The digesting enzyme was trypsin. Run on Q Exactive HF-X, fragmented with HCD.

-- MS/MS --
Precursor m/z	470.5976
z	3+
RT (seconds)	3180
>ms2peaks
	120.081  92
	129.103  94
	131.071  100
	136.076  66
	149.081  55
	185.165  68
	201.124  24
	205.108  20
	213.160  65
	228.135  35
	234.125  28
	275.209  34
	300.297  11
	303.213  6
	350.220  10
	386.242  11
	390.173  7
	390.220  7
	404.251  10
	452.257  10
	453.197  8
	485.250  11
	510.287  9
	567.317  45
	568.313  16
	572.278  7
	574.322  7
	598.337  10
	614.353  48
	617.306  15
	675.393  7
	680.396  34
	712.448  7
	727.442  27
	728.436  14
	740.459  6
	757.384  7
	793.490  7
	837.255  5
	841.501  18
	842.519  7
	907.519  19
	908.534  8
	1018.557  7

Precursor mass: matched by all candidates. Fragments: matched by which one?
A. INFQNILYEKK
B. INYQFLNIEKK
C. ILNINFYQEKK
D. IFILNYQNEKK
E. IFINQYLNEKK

The answer is A, INFQNILYEKK. Matches among the b and y ions: 8 for A, 3 for B, 2 for C, 2 for D and 2 for E.

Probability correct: 99%
What each peak is: [(120.08, "imm(F)"), (129.10, "y1-H2O"), (136.08, "imm(Y)"), (228.14, "b2"), (275.21, "y2"), (386.24, "y3-H2O"), (404.25, "y3"), (485.25, "b4-H2O"), (567.32, "y4"), (617.31, "b5"), (680.40, "y5"), (793.49, "y6"), (907.52, "y7"), (1018.56, "y8-NH3")]